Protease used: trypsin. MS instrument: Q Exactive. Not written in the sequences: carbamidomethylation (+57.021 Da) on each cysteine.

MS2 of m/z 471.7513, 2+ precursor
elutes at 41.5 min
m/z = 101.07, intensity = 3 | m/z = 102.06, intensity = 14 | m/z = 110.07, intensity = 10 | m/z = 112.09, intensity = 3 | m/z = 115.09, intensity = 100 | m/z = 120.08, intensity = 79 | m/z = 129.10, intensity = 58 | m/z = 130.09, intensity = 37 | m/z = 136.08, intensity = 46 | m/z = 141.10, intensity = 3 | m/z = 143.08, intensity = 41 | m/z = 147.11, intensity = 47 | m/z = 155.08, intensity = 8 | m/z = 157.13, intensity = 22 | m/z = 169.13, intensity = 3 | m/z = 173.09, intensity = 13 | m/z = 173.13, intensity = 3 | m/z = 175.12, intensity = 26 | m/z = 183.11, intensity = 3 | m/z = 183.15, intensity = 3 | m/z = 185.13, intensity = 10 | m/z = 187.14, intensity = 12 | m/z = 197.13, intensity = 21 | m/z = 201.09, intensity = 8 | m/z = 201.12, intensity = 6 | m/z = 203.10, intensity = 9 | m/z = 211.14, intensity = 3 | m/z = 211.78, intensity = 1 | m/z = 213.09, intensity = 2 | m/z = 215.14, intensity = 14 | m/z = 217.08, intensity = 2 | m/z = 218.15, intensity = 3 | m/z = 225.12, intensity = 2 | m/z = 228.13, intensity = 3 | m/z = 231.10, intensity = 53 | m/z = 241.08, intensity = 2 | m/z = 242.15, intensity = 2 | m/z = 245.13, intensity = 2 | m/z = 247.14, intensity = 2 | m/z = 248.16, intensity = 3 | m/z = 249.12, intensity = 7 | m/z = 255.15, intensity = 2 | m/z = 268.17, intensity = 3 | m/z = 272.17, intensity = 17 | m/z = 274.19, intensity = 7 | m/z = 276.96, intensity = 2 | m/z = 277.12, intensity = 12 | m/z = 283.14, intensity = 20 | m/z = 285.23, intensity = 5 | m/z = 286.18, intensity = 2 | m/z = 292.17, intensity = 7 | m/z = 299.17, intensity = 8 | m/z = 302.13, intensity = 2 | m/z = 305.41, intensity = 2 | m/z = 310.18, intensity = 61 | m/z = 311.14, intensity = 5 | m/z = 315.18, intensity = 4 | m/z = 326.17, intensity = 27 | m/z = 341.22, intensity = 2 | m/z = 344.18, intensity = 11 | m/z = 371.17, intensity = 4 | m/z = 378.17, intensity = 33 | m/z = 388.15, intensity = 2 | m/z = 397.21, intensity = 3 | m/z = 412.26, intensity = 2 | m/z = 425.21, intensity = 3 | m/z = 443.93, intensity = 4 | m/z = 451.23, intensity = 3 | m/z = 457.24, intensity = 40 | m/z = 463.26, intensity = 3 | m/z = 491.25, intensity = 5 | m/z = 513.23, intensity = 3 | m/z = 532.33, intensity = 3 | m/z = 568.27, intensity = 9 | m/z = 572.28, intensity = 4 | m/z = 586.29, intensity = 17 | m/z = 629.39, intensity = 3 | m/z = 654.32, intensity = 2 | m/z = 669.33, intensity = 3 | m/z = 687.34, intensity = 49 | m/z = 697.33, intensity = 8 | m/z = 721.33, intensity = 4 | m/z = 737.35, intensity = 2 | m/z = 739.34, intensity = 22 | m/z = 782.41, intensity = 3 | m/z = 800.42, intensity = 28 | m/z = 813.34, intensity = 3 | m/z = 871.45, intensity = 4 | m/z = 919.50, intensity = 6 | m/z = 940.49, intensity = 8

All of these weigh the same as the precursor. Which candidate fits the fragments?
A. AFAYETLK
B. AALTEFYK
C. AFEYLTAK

The answer is B, AALTEFYK.

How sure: 99%
What each peak is: a2 at 115.09 | imm(F) at 120.08 | y2 at 310.18 | y1-H2O at 129.10 | int(TE) at 231.10 | y5 at 687.34 | y1 at 147.11 | imm(Y) at 136.08 | b2 at 143.08 | y3 at 457.24 | y1-NH3 at 130.09 | int(TEF) at 378.17 | y6 at 800.42 | int(LTE-H2O) at 326.17 | int(AL-CO) at 157.13 | int(LT-H2O) at 197.13 | int(FY-CO) at 283.14 | y4 at 586.29 | imm(E) at 102.06 | int(LT) at 215.14 | int(LT-CO) at 187.14 | int(EF) at 277.12 | int(LTE) at 344.18 | int(AL) at 185.13 | int(TE-CO) at 203.10 | y4-H2O at 568.27 | y2-H2O at 292.17 | int(EF-CO) at 249.12 | int(FY) at 311.14 | int(LTEF) at 491.25 | y5-H2O at 669.33 | y6-H2O at 782.41 | int(TE-H2O) at 213.09